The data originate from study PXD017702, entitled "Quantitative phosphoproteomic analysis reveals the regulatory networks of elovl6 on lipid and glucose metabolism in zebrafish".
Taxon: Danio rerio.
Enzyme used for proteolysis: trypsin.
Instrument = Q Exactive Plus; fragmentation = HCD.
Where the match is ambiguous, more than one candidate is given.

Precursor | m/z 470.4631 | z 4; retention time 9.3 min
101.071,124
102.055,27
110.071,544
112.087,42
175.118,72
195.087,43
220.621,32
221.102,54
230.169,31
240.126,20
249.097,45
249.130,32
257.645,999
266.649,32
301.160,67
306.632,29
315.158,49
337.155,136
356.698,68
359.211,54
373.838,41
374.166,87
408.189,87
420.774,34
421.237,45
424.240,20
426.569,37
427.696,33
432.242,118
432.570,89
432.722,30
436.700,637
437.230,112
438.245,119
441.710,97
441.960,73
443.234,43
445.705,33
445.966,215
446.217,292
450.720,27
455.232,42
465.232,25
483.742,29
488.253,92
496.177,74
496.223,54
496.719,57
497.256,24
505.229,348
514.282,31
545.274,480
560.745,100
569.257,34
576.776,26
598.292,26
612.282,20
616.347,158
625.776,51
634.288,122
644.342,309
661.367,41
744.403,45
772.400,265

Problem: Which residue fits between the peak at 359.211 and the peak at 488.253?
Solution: The observed gap, 129.042, agrees with the residue mass of glutamate (E), 129.043.

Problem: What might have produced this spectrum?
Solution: [+229.1629]-EEGVQHGGEDGRGS[+79.9663]R 0.99

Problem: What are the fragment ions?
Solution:
  257.645 y5-98^2
  436.700 y9-98^2
  110.071 immonium H
  545.274 b3
  505.229 y10-98^2
  644.342 b4
  446.217 precursor-98^4 iso1
  772.400 b5
  445.966 precursor-98^4
  616.347 a4
  101.071 immonium Q
  634.288 b10^2
  488.253 b2
  408.189 y8-98^2
  175.118 y1
  301.160 y3-98
  359.211 b1
  625.776 b10-17^2
  315.158 y6-98^2
  744.403 a5
  195.087 HG internal
  455.232 b6^2
  112.087 immonium R-17
  569.257 y11-98^2
  230.169 cleaved tag
  514.282 y5-98
  306.632 y5^2
  483.742 b7^2
  102.055 immonium E
  576.776 b9^2

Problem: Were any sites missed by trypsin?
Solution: Uncut after R12; total 1.

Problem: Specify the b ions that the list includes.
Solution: b1, b2, b3, b4, b5, b6, b7, b9 and b10.